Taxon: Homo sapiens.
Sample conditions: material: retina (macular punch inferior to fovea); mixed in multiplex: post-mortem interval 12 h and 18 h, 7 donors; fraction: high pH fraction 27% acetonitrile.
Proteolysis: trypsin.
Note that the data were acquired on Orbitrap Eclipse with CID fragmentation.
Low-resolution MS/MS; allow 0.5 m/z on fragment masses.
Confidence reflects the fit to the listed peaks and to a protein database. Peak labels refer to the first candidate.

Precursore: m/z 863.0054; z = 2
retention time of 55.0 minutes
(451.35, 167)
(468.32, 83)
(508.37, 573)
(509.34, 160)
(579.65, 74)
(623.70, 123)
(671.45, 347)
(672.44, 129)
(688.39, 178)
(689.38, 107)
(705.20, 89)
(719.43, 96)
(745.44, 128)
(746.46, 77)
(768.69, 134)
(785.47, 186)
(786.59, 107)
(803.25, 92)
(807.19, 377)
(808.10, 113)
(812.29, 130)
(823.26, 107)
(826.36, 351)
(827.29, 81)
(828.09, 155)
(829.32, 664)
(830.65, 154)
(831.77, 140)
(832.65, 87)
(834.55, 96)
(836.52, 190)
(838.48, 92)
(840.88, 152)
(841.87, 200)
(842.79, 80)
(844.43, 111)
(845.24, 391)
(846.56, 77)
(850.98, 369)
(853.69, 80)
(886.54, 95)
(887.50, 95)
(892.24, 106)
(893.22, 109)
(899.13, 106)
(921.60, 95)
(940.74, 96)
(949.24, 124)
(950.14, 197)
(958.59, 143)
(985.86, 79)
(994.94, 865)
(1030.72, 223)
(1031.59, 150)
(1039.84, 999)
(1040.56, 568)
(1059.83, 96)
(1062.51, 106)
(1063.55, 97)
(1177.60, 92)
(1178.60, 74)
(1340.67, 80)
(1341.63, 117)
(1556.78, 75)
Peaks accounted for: 451.35 (y1), 579.65 (y2), 719.43 (b4)
Call: (+304.21)-IDADINVTQK(+304.21) 55%